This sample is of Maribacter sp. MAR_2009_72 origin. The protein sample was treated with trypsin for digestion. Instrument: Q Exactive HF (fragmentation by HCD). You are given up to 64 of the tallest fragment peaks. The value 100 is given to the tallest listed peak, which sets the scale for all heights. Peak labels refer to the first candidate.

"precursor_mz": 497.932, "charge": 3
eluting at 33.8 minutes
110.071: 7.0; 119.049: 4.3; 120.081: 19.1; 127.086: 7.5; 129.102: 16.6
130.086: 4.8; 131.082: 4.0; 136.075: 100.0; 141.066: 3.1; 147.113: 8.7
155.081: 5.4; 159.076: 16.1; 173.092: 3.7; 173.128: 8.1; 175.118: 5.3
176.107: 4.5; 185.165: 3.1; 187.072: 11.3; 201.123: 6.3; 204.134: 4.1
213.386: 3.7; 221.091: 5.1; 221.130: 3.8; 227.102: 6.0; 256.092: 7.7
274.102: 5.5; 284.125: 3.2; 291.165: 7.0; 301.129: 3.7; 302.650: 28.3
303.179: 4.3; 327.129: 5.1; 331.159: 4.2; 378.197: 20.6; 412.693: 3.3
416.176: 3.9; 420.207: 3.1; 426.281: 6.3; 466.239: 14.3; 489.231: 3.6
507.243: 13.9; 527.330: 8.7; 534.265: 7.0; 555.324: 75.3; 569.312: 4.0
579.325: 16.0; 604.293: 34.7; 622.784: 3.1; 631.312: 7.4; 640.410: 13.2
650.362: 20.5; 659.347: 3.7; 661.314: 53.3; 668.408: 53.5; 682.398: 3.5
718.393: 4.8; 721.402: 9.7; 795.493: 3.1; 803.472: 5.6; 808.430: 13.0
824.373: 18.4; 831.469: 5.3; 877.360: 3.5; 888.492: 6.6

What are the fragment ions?
mz,ion
136.075,Y immonium
555.324,b5
668.408,b6
661.314,y7
604.293,y6
302.650,y6++
378.197,y4
824.373,y8
129.102,y1-H2O
507.243,y5
640.410,a6
527.330,a5
147.113,y1
127.086,GP-CO internal
631.312,y12-NH3++
291.165,y3
888.492,b8
426.281,b4
227.102,PE internal
803.472,a7
155.081,GP internal
831.469,b7
221.091,YG internal
130.086,y1-NH3
331.159,y7++
204.134,y2
489.231,y5-H2O
412.693,y8++
284.125,GPE internal

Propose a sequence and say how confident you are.
GRVIEIYGPESSGK
Est. probability: 99%
Probably mixed in: DASAAIYGAR/2 at m/z 497.75, with y1 175.118, b2 187.072, b3 274.102, y3 303.179, b5 416.176, y4 466.239, y5 579.325, y6 650.362, y7 721.402, y8 808.430